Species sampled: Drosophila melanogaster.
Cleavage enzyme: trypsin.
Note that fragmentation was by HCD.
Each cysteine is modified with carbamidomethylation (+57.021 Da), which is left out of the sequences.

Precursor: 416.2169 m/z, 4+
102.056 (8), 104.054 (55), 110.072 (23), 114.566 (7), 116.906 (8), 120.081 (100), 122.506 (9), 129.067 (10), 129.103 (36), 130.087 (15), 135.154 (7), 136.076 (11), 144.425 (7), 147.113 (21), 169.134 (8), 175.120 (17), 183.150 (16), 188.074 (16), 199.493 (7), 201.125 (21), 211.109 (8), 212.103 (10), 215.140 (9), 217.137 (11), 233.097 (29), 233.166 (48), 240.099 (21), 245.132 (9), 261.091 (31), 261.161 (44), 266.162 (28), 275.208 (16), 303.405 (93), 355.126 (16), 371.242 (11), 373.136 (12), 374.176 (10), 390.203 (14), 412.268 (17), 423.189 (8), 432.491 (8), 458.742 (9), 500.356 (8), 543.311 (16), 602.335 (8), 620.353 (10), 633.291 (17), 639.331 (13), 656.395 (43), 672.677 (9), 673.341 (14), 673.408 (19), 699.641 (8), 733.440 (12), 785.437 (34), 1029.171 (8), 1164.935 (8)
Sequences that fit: {"FLEQDIMELMHKK": "firm"}
Calculated monoisotopic mass: 1660.8317 Da | Precursor mass error: +4.1 ppm | Explained intensity: 61% | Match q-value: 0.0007 | Source protein: carboxylesterase (clt, Q9W2F4) | Protein positions: 315-327 | Measured neutral mass: 1660.838 Da
Peak labels: 102.056: imm E, 104.054: imm M, 110.072: imm H, 120.081: imm F, 129.103: y(1)-H2O, 130.087: y(1)-NH3, 147.113: y(1), 217.137: internal IM-CO, 233.097: internal ME-CO, 233.166: a(2), 245.132: internal IM, 261.091: internal ME, 261.161: b(2), 266.162: internal HK, 275.208: y(2), 355.126: internal EQD-H2O, 373.136: internal EQD, 374.176: internal IME, 390.203: b(3), 412.268: y(3), 458.742: y(7) 2+, 543.311: y(4), 633.291: b(5), 656.395: y(5), 785.437: y(6)